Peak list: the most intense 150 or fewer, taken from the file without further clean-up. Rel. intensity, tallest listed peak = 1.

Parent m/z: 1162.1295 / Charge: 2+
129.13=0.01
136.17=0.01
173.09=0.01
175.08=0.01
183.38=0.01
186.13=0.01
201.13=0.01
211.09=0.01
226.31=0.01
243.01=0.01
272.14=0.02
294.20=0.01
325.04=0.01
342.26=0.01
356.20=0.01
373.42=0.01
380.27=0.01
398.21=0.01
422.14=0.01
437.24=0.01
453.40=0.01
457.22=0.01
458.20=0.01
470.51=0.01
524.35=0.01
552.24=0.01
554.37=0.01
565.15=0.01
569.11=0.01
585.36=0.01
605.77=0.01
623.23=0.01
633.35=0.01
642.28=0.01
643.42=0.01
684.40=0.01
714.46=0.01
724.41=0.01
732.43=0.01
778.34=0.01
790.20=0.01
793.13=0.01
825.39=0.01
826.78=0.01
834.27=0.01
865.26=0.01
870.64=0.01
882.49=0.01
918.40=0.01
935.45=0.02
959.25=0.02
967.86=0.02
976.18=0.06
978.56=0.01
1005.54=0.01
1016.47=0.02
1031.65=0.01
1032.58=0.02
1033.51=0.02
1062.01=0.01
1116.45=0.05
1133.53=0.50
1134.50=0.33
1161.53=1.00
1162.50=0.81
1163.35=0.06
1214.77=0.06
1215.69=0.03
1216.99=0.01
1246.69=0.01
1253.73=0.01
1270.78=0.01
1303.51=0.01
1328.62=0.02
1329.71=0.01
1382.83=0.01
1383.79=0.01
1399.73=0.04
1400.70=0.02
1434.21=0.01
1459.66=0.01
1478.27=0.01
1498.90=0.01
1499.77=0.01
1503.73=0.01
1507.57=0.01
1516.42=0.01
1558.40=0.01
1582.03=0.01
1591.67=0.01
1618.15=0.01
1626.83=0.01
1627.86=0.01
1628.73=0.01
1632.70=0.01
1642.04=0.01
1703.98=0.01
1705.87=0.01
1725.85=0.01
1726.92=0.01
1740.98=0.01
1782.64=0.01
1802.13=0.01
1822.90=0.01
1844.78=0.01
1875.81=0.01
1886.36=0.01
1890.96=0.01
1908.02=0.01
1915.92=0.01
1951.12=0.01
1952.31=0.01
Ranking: {"TVATPLNQVANPNSAIFGGAKPR": "fairly confident, 90%"}
PTMs: none | Formula: C102H167N31O31 | Monoisotopic mass: 2322.2444 Da | Mass error: +0.0 ppm | Matched intensity: 9% | Cleavages seen: 7 of 22 | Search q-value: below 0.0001 | Protein's organism: Xenopus laevis | Residues the ladder does not order: T1-V2, A3-T4, P5-Q8, P12-I16, F17-R23
Assignments: 732.43: y7, 1214.77: y12, 1328.62: y13, 1399.73: y14, 1498.90: y15, 976.18: y19^2, 1062.01: y21^2, 201.13: b2, 825.39: b8, 453.40: y4-18, 978.56: b10-17, 1215.69: y12 iso1, 1329.71: y13 iso1, 1400.70: y14 iso1, 1499.77: y15 iso1

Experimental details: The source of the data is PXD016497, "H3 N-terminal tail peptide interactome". The biological material was derived from Xenopus laevis. Recorded for this sample: material: egg extract; extract: biotinylated H3.3 N-terminal tail peptide pull-down, streptavidin beads. Digestion was done with trypsin. Fragmentation: HCD; instrument: Orbitrap Fusion. Low-resolution MS/MS; allow 0.5 m/z on fragment masses.